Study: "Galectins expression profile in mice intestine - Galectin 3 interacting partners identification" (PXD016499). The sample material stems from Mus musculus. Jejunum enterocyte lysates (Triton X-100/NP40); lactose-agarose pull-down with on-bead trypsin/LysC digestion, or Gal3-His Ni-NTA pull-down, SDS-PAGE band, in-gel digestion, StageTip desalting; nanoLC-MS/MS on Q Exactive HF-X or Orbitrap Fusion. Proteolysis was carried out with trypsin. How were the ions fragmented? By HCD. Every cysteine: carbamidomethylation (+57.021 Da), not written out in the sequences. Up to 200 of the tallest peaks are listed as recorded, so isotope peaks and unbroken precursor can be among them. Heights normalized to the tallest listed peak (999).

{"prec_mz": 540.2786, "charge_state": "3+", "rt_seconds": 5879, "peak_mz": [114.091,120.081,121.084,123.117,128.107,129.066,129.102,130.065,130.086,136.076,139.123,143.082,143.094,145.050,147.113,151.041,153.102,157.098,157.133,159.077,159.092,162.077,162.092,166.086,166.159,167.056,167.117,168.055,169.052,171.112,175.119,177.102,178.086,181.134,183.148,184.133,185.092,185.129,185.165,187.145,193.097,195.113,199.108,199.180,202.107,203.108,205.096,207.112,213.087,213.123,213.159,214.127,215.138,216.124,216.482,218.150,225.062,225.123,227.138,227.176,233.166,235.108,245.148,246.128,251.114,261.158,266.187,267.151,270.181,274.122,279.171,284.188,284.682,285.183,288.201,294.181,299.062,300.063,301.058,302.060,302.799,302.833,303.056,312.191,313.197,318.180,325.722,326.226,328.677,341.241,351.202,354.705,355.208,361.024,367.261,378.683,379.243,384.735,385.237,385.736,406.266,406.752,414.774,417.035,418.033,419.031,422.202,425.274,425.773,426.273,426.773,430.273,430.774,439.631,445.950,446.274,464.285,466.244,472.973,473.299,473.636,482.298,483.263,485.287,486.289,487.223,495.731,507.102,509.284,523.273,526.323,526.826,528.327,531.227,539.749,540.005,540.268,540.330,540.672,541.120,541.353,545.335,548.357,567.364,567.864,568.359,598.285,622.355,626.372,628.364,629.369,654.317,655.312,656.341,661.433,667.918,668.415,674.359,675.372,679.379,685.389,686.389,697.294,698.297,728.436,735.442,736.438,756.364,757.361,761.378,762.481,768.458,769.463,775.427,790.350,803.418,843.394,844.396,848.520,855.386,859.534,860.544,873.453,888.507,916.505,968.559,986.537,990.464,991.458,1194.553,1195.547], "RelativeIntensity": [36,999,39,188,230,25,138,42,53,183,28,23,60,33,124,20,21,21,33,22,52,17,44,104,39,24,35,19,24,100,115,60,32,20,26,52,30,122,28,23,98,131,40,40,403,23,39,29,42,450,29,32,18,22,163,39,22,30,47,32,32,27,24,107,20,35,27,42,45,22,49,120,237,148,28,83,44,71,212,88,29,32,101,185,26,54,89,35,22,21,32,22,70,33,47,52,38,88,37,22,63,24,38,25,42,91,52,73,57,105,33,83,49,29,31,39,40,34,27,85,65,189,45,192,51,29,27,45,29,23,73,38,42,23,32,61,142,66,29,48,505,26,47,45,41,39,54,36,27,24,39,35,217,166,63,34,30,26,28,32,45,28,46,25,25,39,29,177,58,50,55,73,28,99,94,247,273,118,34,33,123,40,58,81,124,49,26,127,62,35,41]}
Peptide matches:
1) [Acetyl]-LGVLGFFSTGDQHAK, 85%
PTMs: acetylation on the N-terminus
Molecular formula: C74H111N19O22
Monoisotopic mass: 1617.8151 Da
Mass error: -0.7 ppm
Intensity explained: 33%
Cleavages seen: 13 of 14
Protein match: Pyrethroid hydrolase Ces2e (Ces2e, Q8BK48)
Position in protein: 179-193
Protein's organism: Mus musculus
Measured neutral mass: 1617.814 Da
Residues the ladder does not order: L1-G2
Identified fragments: 120.081 is immonium F; 121.084 is immonium F iso1; 128.107 is a1; 129.102 is y1-H2O; 130.086 is y1-NH3; 147.113 is y1; 185.129 is a2; 195.113 is b2-H2O; 213.123 is b2; 214.127 is b2 iso1; 218.150 is y2; 270.181 is GVL internal; 294.181 is b3-H2O; 312.191 is b3; 313.197 is b3 iso1; 318.180 is LGF internal; 355.208 is y3; 378.683 is y7++; 422.202 is y8++; 425.274 is b4; 464.285 is b5-H2O; 466.244 is y4-NH3; 482.298 is b5; 483.263 is y4; 487.223 is y9-NH3++; 495.731 is y9++; 598.285 is y5; 629.369 is b6; 654.317 is y12++; 655.312 is y6; 756.364 is y7; 757.361 is y7 iso1; 843.394 is y8; 844.396 is y8 iso1; 990.464 is y9; 1194.553 is y11; 1195.547 is y11 iso1